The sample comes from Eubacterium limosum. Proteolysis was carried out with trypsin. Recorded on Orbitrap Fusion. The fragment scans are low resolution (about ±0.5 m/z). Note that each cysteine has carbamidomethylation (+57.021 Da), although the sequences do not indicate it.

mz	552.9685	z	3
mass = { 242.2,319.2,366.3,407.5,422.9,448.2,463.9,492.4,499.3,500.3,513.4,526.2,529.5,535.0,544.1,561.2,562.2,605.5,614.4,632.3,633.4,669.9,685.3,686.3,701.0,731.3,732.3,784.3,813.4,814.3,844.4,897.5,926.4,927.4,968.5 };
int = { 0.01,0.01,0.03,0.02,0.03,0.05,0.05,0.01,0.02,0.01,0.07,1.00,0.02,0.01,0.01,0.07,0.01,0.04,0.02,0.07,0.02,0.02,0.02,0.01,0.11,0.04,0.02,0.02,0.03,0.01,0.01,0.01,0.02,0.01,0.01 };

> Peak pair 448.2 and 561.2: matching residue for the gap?
The interval measures 113.0 and matches leucine or isoleucine (L/I), residue mass 113.1.

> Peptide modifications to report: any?
Modifications to report: none.

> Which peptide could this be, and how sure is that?
LKPEDMVIVALEDGK (confidence 0.99)

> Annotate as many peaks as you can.
366.3 = y7++, 422.9 = y8++, 448.2 = y4, 513.4 = b9++, 561.2 = y5, 562.2 = y5 13C, 605.5 = b11++, 632.3 = y6, 633.4 = y6 13C, 669.9 = b12++, 731.3 = y7, 732.3 = y7 13C, 813.4 = b7, 814.3 = b7 13C, 844.4 = y8, 926.4 = b8, 927.4 = b8 13C

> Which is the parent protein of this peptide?
L-ribulose-5-phosphate 4-epimerase (B2M23_10635, A0AAC9QUJ2), residues 51 to 65 (other genes whose proteins hold it: 2).